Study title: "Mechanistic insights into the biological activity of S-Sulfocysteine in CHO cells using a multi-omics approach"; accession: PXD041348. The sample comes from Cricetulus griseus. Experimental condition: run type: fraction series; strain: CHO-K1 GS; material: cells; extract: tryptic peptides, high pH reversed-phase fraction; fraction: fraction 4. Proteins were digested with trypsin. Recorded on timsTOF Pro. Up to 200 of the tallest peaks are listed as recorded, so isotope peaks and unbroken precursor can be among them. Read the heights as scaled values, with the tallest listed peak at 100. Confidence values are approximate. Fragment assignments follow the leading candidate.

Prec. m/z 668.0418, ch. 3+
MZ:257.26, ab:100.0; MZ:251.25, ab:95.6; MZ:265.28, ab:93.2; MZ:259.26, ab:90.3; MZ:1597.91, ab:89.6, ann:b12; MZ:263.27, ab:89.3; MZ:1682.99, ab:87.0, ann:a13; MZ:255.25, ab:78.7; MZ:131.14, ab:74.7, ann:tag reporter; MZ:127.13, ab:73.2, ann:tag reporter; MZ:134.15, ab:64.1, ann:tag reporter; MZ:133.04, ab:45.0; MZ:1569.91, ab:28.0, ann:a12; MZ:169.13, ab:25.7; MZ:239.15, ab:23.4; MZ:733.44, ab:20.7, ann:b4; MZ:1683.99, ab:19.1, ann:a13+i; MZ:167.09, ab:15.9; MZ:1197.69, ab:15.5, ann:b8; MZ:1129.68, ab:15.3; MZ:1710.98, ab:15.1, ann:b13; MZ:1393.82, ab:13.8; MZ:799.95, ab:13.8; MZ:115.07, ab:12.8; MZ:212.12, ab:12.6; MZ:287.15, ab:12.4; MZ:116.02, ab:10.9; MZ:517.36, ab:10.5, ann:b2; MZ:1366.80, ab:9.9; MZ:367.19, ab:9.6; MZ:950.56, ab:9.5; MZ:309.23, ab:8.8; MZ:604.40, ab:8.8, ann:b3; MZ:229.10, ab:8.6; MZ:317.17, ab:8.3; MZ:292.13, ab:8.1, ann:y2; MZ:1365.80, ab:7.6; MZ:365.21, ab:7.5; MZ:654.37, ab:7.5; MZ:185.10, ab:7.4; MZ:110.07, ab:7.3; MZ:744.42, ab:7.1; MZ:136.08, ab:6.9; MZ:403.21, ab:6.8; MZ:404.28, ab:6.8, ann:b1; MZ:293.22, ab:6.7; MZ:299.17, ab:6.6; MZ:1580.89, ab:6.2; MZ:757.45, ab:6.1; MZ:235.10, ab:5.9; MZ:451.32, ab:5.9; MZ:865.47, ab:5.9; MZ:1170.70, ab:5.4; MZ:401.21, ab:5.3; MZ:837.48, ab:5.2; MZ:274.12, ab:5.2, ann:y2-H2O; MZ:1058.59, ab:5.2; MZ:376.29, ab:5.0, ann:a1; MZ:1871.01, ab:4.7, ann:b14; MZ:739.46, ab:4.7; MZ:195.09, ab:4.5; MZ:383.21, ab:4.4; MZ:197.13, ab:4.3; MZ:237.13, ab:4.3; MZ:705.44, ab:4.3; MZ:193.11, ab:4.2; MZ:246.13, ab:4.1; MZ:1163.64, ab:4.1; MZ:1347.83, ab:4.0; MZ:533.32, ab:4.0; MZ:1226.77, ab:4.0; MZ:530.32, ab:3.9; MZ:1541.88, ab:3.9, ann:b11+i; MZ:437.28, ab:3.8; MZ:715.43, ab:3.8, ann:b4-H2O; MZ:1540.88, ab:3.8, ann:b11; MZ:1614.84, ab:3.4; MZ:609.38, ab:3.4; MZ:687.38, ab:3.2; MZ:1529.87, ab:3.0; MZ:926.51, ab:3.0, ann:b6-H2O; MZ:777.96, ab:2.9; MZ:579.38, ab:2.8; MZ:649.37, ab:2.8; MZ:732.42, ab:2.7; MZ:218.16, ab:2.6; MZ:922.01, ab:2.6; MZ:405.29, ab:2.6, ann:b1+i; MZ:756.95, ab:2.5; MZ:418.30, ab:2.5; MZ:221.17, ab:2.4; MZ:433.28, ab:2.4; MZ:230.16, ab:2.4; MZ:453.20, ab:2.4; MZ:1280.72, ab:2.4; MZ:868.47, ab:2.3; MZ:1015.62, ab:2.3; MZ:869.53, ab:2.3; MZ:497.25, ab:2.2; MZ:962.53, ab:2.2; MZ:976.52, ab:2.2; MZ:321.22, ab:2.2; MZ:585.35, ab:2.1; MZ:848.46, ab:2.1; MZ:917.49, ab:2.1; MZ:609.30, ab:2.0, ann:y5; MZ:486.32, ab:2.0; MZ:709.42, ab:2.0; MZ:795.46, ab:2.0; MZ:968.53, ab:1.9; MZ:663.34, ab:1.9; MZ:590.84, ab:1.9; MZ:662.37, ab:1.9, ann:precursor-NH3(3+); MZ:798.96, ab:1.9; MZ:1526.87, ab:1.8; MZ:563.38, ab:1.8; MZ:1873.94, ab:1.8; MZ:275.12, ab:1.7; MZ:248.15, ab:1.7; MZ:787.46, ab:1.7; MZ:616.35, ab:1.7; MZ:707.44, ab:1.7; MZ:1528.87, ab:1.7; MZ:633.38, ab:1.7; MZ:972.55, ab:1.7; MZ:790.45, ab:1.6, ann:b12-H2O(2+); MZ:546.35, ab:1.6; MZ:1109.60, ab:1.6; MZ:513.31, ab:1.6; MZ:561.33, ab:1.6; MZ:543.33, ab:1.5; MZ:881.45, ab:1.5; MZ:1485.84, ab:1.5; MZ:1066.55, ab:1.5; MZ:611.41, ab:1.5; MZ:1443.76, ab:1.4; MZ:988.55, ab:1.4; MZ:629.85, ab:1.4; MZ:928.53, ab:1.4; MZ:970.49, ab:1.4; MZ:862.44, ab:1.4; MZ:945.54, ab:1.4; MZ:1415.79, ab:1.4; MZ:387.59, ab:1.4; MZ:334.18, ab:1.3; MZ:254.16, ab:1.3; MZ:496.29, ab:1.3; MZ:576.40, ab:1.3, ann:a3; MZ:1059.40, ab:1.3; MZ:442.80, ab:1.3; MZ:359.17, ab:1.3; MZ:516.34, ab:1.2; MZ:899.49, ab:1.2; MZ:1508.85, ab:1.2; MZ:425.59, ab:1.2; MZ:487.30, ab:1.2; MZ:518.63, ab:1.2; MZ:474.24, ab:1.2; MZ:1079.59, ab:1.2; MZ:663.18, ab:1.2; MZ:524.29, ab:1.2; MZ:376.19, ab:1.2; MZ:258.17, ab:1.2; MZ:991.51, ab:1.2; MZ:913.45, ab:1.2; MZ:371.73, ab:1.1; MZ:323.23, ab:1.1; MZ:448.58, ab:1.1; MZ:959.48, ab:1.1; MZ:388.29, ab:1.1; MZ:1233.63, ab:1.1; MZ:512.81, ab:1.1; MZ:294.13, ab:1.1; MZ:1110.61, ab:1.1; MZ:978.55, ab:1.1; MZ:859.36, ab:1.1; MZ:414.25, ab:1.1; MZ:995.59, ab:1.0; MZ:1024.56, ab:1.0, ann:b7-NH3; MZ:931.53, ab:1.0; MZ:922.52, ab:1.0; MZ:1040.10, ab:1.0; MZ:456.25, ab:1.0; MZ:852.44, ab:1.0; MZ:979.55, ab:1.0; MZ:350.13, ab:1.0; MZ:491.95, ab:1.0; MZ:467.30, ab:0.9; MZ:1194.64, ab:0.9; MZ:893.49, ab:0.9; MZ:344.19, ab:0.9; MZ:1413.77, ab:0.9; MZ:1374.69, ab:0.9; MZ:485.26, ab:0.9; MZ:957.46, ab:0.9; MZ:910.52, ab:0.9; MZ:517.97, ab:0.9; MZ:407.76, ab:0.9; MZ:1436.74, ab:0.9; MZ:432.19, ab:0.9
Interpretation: (+304.21)-VLSEPNPRPVFGIC(+57.02)L (99%)
Modified residues: a TMTpro tag on the N-terminus and carbamidomethylation on C14 | Chemical formula: C85[13C]7H149N21[15N]2O24S | Calculated mass: 2001.1042 Da | Explained intensity: 32% | Backbone bonds with an ion: 10 of 14 | Order not fixed by the main ion series: P5-R8, P9-V10